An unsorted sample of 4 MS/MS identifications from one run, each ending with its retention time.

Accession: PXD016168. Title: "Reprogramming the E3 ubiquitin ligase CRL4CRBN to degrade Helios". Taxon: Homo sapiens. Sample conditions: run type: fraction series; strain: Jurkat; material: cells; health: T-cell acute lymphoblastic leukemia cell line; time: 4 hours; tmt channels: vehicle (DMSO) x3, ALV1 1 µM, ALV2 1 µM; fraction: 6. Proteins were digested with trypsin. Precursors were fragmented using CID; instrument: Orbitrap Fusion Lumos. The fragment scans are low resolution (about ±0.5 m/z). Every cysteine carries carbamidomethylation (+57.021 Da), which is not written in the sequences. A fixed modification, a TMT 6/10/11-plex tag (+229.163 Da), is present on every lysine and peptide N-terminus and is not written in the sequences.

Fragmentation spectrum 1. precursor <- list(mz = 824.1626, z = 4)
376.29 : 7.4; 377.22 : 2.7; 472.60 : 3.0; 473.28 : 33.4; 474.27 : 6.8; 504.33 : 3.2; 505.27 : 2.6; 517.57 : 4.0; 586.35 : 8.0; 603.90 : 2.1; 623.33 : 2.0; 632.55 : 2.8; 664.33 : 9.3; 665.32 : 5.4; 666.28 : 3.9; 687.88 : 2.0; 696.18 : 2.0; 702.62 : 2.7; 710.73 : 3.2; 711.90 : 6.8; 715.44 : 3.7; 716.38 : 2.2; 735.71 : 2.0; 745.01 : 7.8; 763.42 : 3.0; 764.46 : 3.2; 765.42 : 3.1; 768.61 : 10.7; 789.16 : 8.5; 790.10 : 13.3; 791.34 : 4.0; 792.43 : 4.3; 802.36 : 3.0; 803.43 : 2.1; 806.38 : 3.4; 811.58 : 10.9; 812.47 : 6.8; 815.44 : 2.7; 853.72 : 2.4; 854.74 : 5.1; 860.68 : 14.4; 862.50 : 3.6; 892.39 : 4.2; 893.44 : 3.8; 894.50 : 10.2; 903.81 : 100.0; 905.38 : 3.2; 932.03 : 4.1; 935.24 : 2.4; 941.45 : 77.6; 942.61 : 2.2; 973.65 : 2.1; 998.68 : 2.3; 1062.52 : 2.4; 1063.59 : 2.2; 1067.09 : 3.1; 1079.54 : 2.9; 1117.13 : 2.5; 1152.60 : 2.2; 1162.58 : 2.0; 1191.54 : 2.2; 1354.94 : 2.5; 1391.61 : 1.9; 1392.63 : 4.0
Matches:
  EHFINYLTQCHCYHVAEFELPK (firm, 99%)
Explained peaks: {"y1": 376.29, "y1 isotope": 377.22, "y2": 473.28, "y2 isotope": 474.27, "y3": 586.35, "y4": 715.44, "y4 isotope": 716.38, "b10++ or b16+++": 768.61, "y11++ or b17+++": 811.58, "b18+++": 860.68, "y5": 862.50, "b19+++": 903.81, "b20+++": 941.45, "y7": 1062.52, "b14++": 1067.09}
Recorded at 144.9 min

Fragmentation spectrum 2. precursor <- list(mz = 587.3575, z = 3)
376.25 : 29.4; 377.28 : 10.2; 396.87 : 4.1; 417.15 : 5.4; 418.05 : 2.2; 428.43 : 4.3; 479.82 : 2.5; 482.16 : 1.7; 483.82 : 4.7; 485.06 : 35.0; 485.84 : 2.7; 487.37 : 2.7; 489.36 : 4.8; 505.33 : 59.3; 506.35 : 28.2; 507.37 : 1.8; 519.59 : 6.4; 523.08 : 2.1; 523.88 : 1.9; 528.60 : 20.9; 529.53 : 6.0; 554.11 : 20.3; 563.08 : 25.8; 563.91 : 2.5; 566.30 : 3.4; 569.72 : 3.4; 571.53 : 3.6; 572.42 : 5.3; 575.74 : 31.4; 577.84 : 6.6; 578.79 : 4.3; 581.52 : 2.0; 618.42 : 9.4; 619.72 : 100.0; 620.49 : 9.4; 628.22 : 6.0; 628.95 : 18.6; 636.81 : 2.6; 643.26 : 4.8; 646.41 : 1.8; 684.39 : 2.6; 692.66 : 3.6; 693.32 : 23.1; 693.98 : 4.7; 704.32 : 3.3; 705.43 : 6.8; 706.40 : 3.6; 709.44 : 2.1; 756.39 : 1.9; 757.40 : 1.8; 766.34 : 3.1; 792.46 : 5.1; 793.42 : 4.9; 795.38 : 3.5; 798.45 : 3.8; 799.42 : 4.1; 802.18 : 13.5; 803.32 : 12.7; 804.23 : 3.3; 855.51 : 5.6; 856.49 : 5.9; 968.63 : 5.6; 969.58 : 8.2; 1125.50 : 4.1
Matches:
  VENLLGISSLEK (firm, 99%)
Explained peaks: {"y1": 376.25, "y1 isotope": 377.28, "b7++": 485.06, "y2-H2O": 487.37, "y2": 505.33, "b8++": 528.60, "b9-H2O++": 563.08, "b3": 572.42, "y3": 618.42, "b10-H2O++": 619.72, "b11++": 693.32, "y4": 705.43, "y4 isotope": 706.40, "y5": 792.46, "b5": 798.45, "b6": 855.51, "b7": 968.63}
Recorded at 175.3 min

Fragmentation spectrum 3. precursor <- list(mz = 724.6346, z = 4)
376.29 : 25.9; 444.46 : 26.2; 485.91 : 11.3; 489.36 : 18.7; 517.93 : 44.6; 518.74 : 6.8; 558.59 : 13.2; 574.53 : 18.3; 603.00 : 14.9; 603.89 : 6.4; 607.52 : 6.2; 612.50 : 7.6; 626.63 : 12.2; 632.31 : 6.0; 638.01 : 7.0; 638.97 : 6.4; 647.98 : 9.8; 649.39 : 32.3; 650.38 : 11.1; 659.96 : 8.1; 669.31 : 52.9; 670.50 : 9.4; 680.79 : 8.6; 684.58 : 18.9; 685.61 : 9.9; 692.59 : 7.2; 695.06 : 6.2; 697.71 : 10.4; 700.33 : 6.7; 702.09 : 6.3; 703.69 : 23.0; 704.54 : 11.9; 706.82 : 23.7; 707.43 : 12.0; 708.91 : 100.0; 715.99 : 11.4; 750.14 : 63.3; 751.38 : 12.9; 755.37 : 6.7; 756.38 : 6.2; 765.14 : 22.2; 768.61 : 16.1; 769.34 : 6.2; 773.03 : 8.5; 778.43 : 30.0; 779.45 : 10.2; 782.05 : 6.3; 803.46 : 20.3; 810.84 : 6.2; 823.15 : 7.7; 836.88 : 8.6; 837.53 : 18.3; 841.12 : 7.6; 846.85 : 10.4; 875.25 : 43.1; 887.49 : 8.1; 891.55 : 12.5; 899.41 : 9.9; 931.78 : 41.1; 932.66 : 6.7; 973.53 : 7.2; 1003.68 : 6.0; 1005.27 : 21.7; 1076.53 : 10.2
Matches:
  LLYMHM(ox)LGYPAHFGQLECLK (firm, 98%)
Explained peaks: {"y1": 376.29, "b5++": 444.46, "y2": 489.36, "b6++": 517.93, "b7++": 574.53, "b8++": 603.00, "y8++": 612.50, "b14+++": 626.63, "y3-NH3": 632.31, "y3": 649.39, "y3 isotope": 650.38, "b15+++": 669.31, "b9++": 684.58, "b17+++": 750.14, "y11++": 765.14, "b11++": 768.61, "y4": 778.43, "y4 isotope": 779.45, "b12++": 836.88, "y13++": 875.25, "b5": 887.49, "y5": 891.55, "y14++": 931.78, "y15++": 1005.27, "y7": 1076.53}
Recorded at 173.4 min

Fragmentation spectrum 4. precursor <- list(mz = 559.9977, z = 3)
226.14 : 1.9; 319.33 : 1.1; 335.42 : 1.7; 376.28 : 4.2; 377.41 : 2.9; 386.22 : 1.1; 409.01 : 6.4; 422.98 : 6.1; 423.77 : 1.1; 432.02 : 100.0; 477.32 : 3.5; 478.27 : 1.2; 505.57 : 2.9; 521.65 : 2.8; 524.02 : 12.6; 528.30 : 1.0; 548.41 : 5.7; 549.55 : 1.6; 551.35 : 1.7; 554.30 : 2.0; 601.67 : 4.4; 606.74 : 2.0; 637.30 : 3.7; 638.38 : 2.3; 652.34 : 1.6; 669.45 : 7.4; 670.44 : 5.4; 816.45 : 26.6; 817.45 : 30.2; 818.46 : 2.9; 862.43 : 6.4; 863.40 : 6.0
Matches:
  IVNLFPQCTK (firm, 99%)
Explained peaks: {"y1": 376.28, "y5++": 432.02, "y2": 477.32, "y2 isotope": 478.27, "y3": 637.30, "b4": 669.45, "b5": 816.45, "y5": 862.43}
Recorded at 142.9 min